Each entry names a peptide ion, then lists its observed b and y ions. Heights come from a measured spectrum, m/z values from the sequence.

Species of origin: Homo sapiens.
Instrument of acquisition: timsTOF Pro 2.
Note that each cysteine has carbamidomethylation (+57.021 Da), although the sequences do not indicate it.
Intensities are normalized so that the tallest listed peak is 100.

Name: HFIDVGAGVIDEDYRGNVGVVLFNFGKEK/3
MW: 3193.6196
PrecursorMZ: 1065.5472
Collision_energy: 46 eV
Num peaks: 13
285.135 80 b2
398.219 60 b3
513.246 6 b4
608.340 53 y5
612.314 94 b5
869.452 63 y7
913.999 100 y16++
1124.573 45 b11
1292.164 86 y24++
1294.151 46 b24++
1341.698 51 y25++
1399.211 76 y26++
1455.753 45 y27++

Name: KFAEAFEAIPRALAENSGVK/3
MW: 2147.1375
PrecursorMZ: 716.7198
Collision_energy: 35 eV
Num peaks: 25
303.203 30 y3
390.235 64 y4
447.721 87 b8++
504.278 56 y5
547.287 42 b5
571.320 88 y11++
627.862 76 y12++
663.380 69 y13++
666.359 53 b12++
694.356 89 b6
704.357 49 y7
727.902 71 y14++
758.420 69 b14++
801.436 72 y15++
823.398 71 b7
836.954 59 y16++
901.476 83 y17++
936.994 74 y18++
951.989 31 b18++
1001.523 34 b19++
1007.520 35 b9
1010.529 100 y19++
1141.632 22 y11
1254.716 25 y12
1601.865 57 y15

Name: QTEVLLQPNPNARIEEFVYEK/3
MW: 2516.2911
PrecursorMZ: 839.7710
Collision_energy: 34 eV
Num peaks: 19
359.156 59 b3
439.219 60 y3
458.225 38 b4
538.287 35 y4
571.309 40 b5
684.393 59 b6
685.356 80 y5
812.451 100 b7
853.431 98 y14++
909.504 35 b8
917.460 75 y15++
943.441 7 y7
974.002 90 y16++
990.513 47 b17++
1030.544 58 y17++
1080.078 69 y18++
1120.600 7 b10
1144.600 25 y19++
1195.124 40 y20++

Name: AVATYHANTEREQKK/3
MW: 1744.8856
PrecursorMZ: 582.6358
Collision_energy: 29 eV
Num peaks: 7
242.150 24 b3
552.294 28 y9++
702.355 9 y11++
752.879 100 y12++
788.397 96 y13++
837.932 41 y14++
1103.580 19 y9

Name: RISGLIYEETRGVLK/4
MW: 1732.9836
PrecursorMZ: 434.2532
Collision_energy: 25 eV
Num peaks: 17
260.197 37 y2
337.221 34 y6++
357.224 32 b3
401.743 46 y7++
414.246 60 b4
416.287 31 y4
466.264 25 y8++
466.764 59 b8++
527.330 67 b5
547.796 100 y9++
604.338 52 y10++
640.414 30 b6
673.436 27 y6
802.478 30 y7
803.477 44 b7
931.521 32 y8
932.520 32 b8

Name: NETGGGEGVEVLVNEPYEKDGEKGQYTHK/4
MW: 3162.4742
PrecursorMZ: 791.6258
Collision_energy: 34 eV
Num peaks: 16
244.093 37 b2
345.140 47 b3
524.265 41 y9++
645.247 56 b7
702.269 52 b8
791.878 100 y13++
840.405 37 y14++
930.380 32 b10
1011.482 34 y17++
1029.448 40 b11
1068.024 41 y18++
1117.558 36 y19++
1142.532 22 b12
1182.079 43 y20++
1241.601 17 b13
1260.124 30 y22++

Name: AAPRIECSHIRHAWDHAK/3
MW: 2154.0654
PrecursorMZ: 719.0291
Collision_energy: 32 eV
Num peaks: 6
355.209 98 y3
727.352 37 y6
885.425 45 b8
900.939 84 b15++
969.469 100 b16++
1004.987 53 b17++

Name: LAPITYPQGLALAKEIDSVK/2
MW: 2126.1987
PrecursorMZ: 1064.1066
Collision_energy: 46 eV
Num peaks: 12
333.213 30 y3
395.265 54 b4
448.240 52 y4
496.313 57 b5
561.324 44 y5
659.376 100 b6
690.367 36 y6
884.488 17 b8
1073.620 43 y10
1125.630 34 b11
1243.726 38 y12
1468.837 71 y14

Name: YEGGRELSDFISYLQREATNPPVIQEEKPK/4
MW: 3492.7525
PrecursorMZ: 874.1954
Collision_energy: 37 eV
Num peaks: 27
244.166 57 y2
501.303 48 y4
577.759 59 b10++
582.835 100 y10++
630.346 6 y5
634.301 64 b11++
690.380 86 y12++
692.300 30 b6
758.404 48 y6
871.488 25 y7
879.920 35 b15++
932.500 36 y16++
957.971 47 b16++
970.557 70 y8
1007.443 6 b9
1022.492 58 b17++
1058.011 89 b18++
1067.609 43 y9
1070.573 23 y18++
1108.535 54 b19++
1114.089 76 y19++
1154.511 41 b10
1164.662 55 y10
1165.556 60 b20++
1267.595 35 b11
1312.143 7 b23++
1368.685 23 b24++

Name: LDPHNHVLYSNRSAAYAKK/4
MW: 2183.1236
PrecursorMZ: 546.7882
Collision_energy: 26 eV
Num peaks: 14
229.118 50 b2
407.204 76 b7++
463.230 47 b4
504.783 13 y9++
509.308 33 y4
548.299 88 y10++
577.273 26 b5
580.345 22 y5
629.831 88 y11++
686.373 100 y12++
714.332 48 b6
735.907 53 y13++
813.400 42 b7
929.987 49 y16++

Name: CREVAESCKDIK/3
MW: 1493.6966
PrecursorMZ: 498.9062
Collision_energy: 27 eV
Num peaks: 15
375.224 5 y3
375.694 100 y6++
446.182 44 b3
503.319 60 y4
545.250 65 b4
616.287 45 b5
618.261 45 b10++
663.349 39 y5
674.803 54 b11++
745.330 50 b6
750.381 34 y6
832.362 42 b7
879.424 54 y7
950.461 29 y8
992.392 25 b8

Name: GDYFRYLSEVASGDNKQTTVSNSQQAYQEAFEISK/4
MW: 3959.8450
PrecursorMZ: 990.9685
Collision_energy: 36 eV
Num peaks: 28
234.145 40 y2
347.229 78 y3
476.243 97 y8++
476.271 27 y4
557.774 68 y9++
593.293 84 y10++
615.793 73 b10++
623.340 74 y5
639.289 28 b5
694.377 54 y6
721.352 80 y12++
764.868 64 y13++
821.889 33 y14++
823.420 80 y7
865.405 34 y15++
951.478 100 y8
965.950 23 b17++
1002.468 41 b8
1066.998 56 b19++
1114.542 45 y9
1116.532 58 b20++
1131.510 44 b9
1185.579 27 y10
1217.069 58 b22++
1260.585 40 b23++
1313.637 13 y11
1388.644 30 b25++
1388.648 40 b12